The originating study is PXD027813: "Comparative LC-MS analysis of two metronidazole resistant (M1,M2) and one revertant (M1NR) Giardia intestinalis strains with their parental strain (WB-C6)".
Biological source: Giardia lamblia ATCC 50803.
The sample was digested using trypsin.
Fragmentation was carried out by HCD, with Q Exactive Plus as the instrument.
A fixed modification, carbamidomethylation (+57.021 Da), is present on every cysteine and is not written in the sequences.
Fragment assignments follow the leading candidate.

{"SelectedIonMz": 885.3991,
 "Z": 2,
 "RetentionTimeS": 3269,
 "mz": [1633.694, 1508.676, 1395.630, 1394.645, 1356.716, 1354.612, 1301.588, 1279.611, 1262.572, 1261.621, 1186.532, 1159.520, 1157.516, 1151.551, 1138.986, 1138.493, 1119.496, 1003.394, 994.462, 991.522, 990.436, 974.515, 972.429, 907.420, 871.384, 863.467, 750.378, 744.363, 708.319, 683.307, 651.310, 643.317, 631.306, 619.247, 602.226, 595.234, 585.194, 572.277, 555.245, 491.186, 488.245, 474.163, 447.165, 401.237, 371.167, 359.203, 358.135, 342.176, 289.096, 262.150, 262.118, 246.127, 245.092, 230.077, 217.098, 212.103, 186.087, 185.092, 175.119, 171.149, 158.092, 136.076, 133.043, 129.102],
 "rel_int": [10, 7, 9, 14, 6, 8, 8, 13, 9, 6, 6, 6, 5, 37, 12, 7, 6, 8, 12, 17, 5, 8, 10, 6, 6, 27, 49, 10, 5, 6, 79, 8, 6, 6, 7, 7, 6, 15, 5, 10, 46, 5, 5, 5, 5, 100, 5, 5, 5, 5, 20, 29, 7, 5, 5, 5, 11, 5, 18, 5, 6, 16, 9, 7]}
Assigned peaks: 175.119 y(1) | 262.150 y(2) | 359.203 y(3) | 488.245 y(4) | 651.310 y(5) | 750.378 y(6) | 863.467 y(7) | 991.522 y(8) | 1151.551 y(9) | 1279.611 y(10) | 1394.645 y(11) | 262.118 b(2) | 491.186 b(4) | 619.247 b(5) | 1119.496 b(9) | 158.092 y(1)-17 | 342.176 y(3)-17 | 1262.572 y(10)-17 | 631.306 y(10)-18^2 | 245.092 b(2)-17 | 474.163 b(4)-17 | 602.226 b(5)-17 | 1003.394 b(8)-17 | 185.092 internal PS | 230.077 internal ND | 289.096 internal QC | 358.135 internal NDQ | 133.043 imm C(cam) | 136.076 imm Y
Ranked matches:
1. FNNDQCQLVYEPSR [99%]
PTMs: only the fixed ones
Chemical formula: C75H112N22O26S
Mass error: -0.1 ppm
Bond coverage: 12 of 13
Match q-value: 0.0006
From protein: Uncharacterized protein (GL50803_002107, A8BH97)
Species: Giardia intestinalis
Cleavage: one end was not made by the enzyme